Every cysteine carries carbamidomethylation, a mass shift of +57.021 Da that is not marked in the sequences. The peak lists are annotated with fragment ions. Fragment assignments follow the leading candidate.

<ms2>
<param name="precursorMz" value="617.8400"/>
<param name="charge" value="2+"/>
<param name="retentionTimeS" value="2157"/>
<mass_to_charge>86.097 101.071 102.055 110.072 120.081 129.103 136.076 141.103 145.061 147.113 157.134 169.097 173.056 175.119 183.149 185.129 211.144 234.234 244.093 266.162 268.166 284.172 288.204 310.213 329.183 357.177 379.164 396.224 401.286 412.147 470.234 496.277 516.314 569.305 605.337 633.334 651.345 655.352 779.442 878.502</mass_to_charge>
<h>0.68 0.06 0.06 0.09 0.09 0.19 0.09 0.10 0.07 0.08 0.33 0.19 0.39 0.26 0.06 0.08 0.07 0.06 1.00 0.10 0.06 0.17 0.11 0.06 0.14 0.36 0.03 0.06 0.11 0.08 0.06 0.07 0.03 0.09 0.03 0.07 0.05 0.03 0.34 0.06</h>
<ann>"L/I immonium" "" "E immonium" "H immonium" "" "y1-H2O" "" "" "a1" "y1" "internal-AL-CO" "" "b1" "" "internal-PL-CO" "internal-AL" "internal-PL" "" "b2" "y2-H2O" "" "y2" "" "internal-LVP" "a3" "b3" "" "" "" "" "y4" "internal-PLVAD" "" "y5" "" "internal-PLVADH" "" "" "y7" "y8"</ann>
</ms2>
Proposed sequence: [+43.0058]-EALVPLVADHK
ID confidence: probable, 90%
Next best: none in contention
Formula: C55H91N15O17; Calculated mass: 1233.6717 Da; Precursor error: -5.1 ppm; Explained intensity: 76%; Bond coverage: 8 of 10; Protein match: Hepatocyte growth factor activator serine protease (HGFAC, Q04756); Order taken from the database: P5-L6, A8-D9

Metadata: Organism(s): Homo sapiens. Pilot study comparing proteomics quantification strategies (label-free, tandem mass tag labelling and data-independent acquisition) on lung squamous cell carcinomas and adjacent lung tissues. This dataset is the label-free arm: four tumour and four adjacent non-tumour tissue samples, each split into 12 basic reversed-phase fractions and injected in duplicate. Sample conditions: material: lung tissue; clinical group: lung squamous cell carcinoma tumor; method: label-free LC-MS/MS, Q Exactive, basic reversed-phase fractionation; fraction: bRPLC fraction 10. Cleavage enzyme: trypsin. Spectra were acquired by HCD fragmentation.